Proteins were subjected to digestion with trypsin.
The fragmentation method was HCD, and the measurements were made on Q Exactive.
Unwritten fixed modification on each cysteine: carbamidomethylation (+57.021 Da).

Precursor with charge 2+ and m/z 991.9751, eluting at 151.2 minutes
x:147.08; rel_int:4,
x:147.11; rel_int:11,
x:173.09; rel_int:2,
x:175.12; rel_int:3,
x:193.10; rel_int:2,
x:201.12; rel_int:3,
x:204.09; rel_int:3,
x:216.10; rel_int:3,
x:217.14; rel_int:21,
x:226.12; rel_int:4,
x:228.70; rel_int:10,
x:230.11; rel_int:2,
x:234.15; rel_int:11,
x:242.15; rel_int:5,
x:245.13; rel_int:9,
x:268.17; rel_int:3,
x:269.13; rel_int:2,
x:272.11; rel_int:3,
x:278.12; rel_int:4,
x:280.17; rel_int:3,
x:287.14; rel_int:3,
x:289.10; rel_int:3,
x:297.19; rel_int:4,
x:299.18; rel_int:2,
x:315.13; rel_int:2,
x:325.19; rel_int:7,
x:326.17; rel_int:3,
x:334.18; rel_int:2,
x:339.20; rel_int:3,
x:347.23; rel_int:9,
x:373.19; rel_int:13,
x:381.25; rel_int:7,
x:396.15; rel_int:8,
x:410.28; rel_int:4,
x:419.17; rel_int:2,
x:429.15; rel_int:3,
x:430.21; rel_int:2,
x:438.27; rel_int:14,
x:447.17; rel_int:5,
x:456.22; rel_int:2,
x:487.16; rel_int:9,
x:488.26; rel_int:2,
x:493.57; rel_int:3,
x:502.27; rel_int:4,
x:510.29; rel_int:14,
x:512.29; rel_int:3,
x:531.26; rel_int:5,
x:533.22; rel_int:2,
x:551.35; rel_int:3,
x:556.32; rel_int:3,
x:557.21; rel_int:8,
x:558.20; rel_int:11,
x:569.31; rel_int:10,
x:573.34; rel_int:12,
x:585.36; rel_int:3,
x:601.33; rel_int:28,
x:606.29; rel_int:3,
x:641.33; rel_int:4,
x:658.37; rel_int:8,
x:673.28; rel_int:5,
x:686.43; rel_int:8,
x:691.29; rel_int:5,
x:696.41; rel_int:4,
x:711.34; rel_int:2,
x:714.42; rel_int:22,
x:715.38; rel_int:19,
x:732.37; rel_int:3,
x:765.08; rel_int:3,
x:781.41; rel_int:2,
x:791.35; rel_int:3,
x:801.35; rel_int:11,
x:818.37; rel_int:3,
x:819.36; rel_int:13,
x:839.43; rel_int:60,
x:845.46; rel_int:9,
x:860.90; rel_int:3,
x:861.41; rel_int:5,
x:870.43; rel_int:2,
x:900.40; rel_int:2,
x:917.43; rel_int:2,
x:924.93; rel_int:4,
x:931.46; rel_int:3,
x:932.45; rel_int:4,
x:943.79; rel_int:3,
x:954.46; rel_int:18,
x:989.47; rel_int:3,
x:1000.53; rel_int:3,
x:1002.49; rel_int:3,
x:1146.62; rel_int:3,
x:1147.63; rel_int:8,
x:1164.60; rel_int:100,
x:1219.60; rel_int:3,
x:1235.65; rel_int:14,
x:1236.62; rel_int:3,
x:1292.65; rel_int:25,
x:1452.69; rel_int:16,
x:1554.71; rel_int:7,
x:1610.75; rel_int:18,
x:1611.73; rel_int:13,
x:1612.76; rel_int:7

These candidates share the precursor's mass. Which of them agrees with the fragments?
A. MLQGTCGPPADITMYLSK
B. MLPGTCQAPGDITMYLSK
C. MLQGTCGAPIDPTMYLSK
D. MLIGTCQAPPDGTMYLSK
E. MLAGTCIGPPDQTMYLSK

(C)

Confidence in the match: high
Peak labels: 1164.60 -> y10 | 839.43 -> y7 | 1292.65 -> y12 | 217.14 -> a2 | 1610.75 -> y15 | 954.46 -> y8 | 1452.69 -> y13 | 510.29 -> y4 | 819.36 -> b8 | 373.19 -> b3 | 234.15 -> y2 | 801.35 -> b8-18 | 147.11 -> y1 | 347.23 -> y3 | 245.13 -> b2 | 242.15 -> LQ internal | 447.17 -> QGTC internal | 691.29 -> b6 | 861.41 -> y16-17^2+ | 673.28 -> b6-18 | 531.26 -> b5 | 226.12 -> GAP internal | 606.29 -> PTMYL internal | 339.20 -> GAPI internal | 201.12 -> LS internal | 289.10 -> CGA internal | 287.14 -> QGT internal | 326.17 -> PID internal | 269.13 -> QGT-18 internal | 430.21 -> b4